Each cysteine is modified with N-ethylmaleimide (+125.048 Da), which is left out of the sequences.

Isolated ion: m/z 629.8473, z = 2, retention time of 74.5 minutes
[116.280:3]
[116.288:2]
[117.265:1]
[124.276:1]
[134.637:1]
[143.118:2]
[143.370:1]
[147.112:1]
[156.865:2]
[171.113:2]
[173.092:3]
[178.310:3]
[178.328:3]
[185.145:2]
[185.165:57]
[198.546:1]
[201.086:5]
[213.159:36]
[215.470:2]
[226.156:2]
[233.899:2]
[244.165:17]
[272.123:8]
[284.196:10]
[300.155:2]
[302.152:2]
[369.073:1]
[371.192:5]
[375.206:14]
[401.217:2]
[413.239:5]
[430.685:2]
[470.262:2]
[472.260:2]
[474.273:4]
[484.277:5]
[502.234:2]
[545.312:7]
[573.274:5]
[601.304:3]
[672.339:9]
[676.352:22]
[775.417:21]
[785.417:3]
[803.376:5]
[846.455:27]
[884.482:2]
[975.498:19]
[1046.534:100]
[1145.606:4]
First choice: LVAEAVMAVMPK
Posterior probability: 0.99
Precursor mass error: -1.9 ppm
Share of listed intensity explained: 87%
Backbone bonds with an ion: 11 of 11
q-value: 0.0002
Order taken from the database: none
Matched peaks: internal-VA-CO (143.118) | y1 (147.112) | internal-VA (171.113) | internal-AE-CO (173.092) | a2 (185.165) | internal-AE (201.086) | b2 (213.159) | y2-H2O (226.156) | y2 (244.165) | internal-AEA (272.123) | b3 (284.196) | internal-VAE (300.155) | internal-AVM (302.152) | internal-VAEA (371.192) | y3 (375.206) | b4 (413.239) | y4 (474.273) | b5 (484.277) | y5 (545.312) | y6 (676.352) | y7 (775.417) | b8 (785.417) | y8 (846.455) | b9 (884.482) | y9 (975.498) | y10 (1046.534) | y11 (1145.606)

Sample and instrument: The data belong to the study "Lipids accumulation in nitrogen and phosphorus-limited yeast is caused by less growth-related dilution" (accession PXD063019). The study's record names Yarrowia lipolytica and Rhodotorula toruloides. The sample: strain: IFO0880; material: cells; method: label-free data-dependent acquisition, Orbitrap Fusion Lumos. Digest: trypsin. Which fragmentation method? HCD.